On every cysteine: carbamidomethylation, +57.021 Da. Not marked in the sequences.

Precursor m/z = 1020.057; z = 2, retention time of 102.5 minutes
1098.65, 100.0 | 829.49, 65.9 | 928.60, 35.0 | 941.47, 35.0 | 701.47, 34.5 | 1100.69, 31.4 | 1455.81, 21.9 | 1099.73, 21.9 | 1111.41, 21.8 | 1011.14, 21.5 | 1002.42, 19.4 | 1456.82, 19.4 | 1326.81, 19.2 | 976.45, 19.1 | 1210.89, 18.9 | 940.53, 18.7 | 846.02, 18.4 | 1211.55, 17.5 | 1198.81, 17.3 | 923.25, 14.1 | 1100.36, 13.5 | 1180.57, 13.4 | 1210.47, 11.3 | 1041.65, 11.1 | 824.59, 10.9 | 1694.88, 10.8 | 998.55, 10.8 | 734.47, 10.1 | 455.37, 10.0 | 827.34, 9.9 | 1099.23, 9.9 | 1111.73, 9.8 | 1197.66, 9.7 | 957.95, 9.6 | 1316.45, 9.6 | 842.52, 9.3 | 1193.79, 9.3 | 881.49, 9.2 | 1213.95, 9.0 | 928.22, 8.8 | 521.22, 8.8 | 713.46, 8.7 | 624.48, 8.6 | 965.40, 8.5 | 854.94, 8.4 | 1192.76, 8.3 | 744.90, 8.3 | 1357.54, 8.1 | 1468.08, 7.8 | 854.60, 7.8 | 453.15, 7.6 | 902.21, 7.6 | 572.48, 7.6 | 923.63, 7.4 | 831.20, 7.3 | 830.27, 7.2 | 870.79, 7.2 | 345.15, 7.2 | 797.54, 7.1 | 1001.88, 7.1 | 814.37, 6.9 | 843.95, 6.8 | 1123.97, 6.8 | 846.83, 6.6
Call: IAGGATLEEVGLVQENIVAR (secure)
Elemental formula: C88H151N25O30; Share of listed intensity explained: 51%; Order taken from the database: I1-A2, G3-L7, N16-I17, V18-R20
Interpreted peaks: 345.15 = y3; 572.48 = y5; 701.47 = y6; 829.49 = y7; 928.60 = y8; 1041.65 = y9; 1098.65 = y10; 1197.66 = y11; 1326.81 = y12; 1455.81 = y13; 928.22 = y18^2; 713.46 = b8; 842.52 = b9; 941.47 = b10; 998.55 = b11; 1111.73 = b12; 1694.88 = b17; 453.15 = b6-H2O; 824.59 = b9-H2O; 923.63 = b10-H2O; 1192.76 = b13-H2O; 814.37 = a9; 1011.14 = precursor-H2O^2; 1456.82 = y13 M+1

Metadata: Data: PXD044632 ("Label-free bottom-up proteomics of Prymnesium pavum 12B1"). The sample was taken from Prymnesium parvum. Sample conditions: strain: 12B1; material: lyophilized cell pellet; extract: tryptic peptides (urea/SDS lysate). Enzyme: trypsin. Fragmentation by CID; spectra measured on Orbitrap Fusion. Fragment m/z values are accurate only to about 0.5.